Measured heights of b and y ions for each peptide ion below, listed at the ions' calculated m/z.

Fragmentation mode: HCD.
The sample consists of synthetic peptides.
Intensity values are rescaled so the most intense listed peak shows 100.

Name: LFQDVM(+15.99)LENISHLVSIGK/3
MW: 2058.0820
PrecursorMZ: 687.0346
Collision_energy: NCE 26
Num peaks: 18
147.113 7 y1
204.134 9 y2
261.160 33 b2
389.218 9 b3
404.250 8 y4
503.319 2 y5
504.245 3 b4
534.314 2 y10^2
598.835 7 y11^2
603.314 3 b5
655.377 12 y12^2
728.895 18 y13^2
778.429 20 y14^2
835.943 56 y15^2
840.494 7 y8
899.972 100 y16^2
973.506 31 y17^2
1196.663 2 y11

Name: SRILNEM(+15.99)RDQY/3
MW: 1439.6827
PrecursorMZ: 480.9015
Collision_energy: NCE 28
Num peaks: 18
182.081 39 y1
235.658 2 b4^2
244.140 11 b2
292.679 5 b5^2
310.140 1 y2
357.224 29 b3
430.718 1 b7^2
470.309 35 b4
508.769 6 b8^2
566.282 68 b9^2
581.268 13 y4
584.352 41 b5
630.312 100 b10^2
713.394 11 b6
728.303 12 y5
857.346 7 y6
860.429 1 b7
971.389 2 y7

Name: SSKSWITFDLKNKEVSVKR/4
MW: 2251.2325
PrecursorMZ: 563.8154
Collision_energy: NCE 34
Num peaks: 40
175.071 9 b2
175.119 100 y1
245.161 8 y4^2
288.642 3 b5^2
294.695 14 y5^2
303.166 10 b3
303.214 10 y2
359.216 5 y6^2
390.198 14 b4
395.708 9 b7^2
400.919 24 y10^3
402.282 9 y3
423.264 4 y7^2
439.261 6 y11^3
480.285 20 y8^2
488.284 17 y12^3
489.314 59 y4
521.967 14 y13^3
544.333 38 y9^2
559.661 5 y14^3
576.278 36 b5
583.298 8 b10^2
588.383 42 y5
600.875 45 y10^2
647.346 4 b11^2
650.698 7 y16^3
658.388 55 y11^2
689.362 46 b6
693.381 9 b18^3
693.397 9 y17^3
717.425 32 y6
731.922 59 y12^2
768.414 7 b13^2
782.446 78 y13^2
790.409 8 b7
838.988 20 y14^2
845.520 17 y7
959.563 25 y8
1052.505 5 b9
1087.658 5 y9

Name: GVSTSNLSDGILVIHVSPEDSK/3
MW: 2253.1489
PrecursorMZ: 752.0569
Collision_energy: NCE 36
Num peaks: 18
147.113 59 y1
157.097 56 b2
234.145 69 y2
244.129 23 b3
345.177 10 b4
349.172 26 y3
449.717 21 y8^2
575.267 84 y5
612.335 11 y11^2
662.299 100 y6
697.388 11 y13^2
761.368 53 y7
798.417 34 y15^2
898.427 98 y8
1011.511 65 y9
1031.500 8 b11
1110.579 44 y10
1223.663 43 y11

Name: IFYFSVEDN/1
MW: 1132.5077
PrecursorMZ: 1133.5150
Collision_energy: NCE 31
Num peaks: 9
133.061 10 y1
248.088 10 y2
261.160 100 b2
377.130 9 y3
424.223 46 b3
476.199 4 y4
563.231 3 y5
571.292 3 b4
658.324 3 b5

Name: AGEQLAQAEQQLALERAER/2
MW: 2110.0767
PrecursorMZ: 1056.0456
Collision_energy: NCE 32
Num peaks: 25
129.066 4 b2
175.119 68 y1
258.108 30 b3
375.199 26 y3
386.167 44 b4
499.251 29 b5
531.300 31 y4
570.288 27 b6
607.336 28 y10^2
698.347 20 b7
707.376 20 y12^2
769.384 7 b8
771.405 18 y13^2
806.924 17 y14^2
863.466 22 y15^2
898.427 6 b9
927.495 100 y16^2
992.016 7 y17^2
1020.527 5 y18^2
1213.665 25 y10
1342.707 5 y11
1413.745 16 y12
1541.803 7 y13
1612.840 9 y14
1936.972 31 b18

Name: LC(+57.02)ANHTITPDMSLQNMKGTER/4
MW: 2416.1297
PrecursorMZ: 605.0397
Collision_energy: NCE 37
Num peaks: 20
175.119 52 y1
274.122 44 b2
349.158 14 b6^2
462.231 92 y4
482.237 10 y8^2
582.296 40 y10^2
590.326 78 y5
647.816 55 y11^2
697.309 52 b6
705.329 49 y12^2
705.332 49 b19^3
721.366 60 y6
753.856 62 y13^2
804.379 12 y14^2
810.393 17 b7
835.409 100 y7
963.468 99 y8
1076.552 38 y9
1163.584 43 y10
1409.651 15 y12

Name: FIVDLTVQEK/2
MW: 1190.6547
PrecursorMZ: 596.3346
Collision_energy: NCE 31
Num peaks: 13
147.113 2 y1
261.160 50 b2
276.155 4 y2
360.228 3 b3
404.214 15 y3
475.255 4 b4
503.282 12 y4
588.339 1 b5
604.330 18 y5
717.414 20 y6
832.441 47 y7
931.509 100 y8
1044.594 5 y9

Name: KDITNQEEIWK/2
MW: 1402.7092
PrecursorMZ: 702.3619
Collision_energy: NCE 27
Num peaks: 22
147.113 46 y1
244.129 27 b2
333.192 100 y2
357.213 30 b3
446.276 26 y3
458.261 13 b4
479.727 6 b8^2
536.269 2 b9^2
572.304 4 b5
575.319 20 y4
629.309 7 b10^2
700.362 6 b6
704.361 16 y5
829.405 12 b7
832.420 15 y6
946.463 38 y7
958.448 37 b8
1047.510 66 y8
1071.532 85 b9
1160.595 41 y9
1257.611 31 b10
1275.622 78 y10

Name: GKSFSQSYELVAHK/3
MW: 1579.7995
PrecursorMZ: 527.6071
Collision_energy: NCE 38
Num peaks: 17
147.113 36 y1
186.124 48 b2
273.156 9 b3
284.172 100 y2
355.209 82 y3
420.224 15 b4
454.277 60 y4
507.256 15 b5
567.361 59 y5
635.315 16 b6
696.404 55 y6
722.347 23 b7
859.467 20 y7
885.410 5 b8
946.499 24 y8
1014.453 8 b9
1161.590 6 y10

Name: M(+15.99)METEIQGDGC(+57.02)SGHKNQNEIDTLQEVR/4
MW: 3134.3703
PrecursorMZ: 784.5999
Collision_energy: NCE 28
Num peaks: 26
175.119 41 y1
274.187 28 y2
279.083 68 b2
403.230 10 y3
408.126 46 b3
509.173 11 b4
531.289 33 y4
638.216 27 b5
644.373 15 y5
695.664 13 y18^3
745.420 27 y6
795.700 11 y21^3
833.394 29 y22^3
860.447 100 y7
862.440 19 y14^2
876.409 15 y23^3
890.950 15 y15^2
910.091 29 y24^3
934.466 22 y16^2
953.105 31 y25^3
973.531 50 y8
996.786 11 y26^3
1042.993 21 y18^2
1100.506 11 y19^2
1129.017 53 y20^2
1249.588 10 y22^2

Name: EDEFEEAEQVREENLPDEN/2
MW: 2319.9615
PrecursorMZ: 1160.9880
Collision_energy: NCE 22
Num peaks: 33
262.103 2 y2
374.119 2 b3
474.183 100 y4
521.188 1 b4
587.267 10 y5
650.230 4 b5
701.310 4 y6
779.273 3 b6
830.353 1 y7
850.310 4 b7
867.858 3 b14^2
900.898 1 y15^2
924.400 7 b15^2
959.395 2 y8
972.927 2 b16^2
974.432 2 y16^2
979.353 4 b8
1030.440 3 b17^2
1094.961 9 b18^2
1107.411 3 b9
1115.496 15 y9
1206.480 7 b10
1214.565 5 y10
1342.623 3 y11
1362.581 3 b11
1471.666 3 y12
1491.623 2 b12
1542.703 3 y13
1620.666 2 b13
1671.746 1 y14
1734.709 3 b14
1800.788 1 y15
1847.793 22 b15

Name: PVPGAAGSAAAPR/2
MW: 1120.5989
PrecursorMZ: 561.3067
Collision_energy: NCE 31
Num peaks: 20
175.119 1 y1
197.128 8 b2
272.172 1 y2
294.181 1 b3
315.172 1 y7^2
343.209 1 y3
351.203 1 b4
386.209 1 y9^2
414.246 2 y4
422.240 1 b5
463.246 100 y11^2
485.283 2 y5
493.277 1 b6
512.780 2 y12^2
572.315 3 y6
629.337 10 y7
700.374 6 y8
771.411 4 y9
828.432 7 y10
925.485 26 y11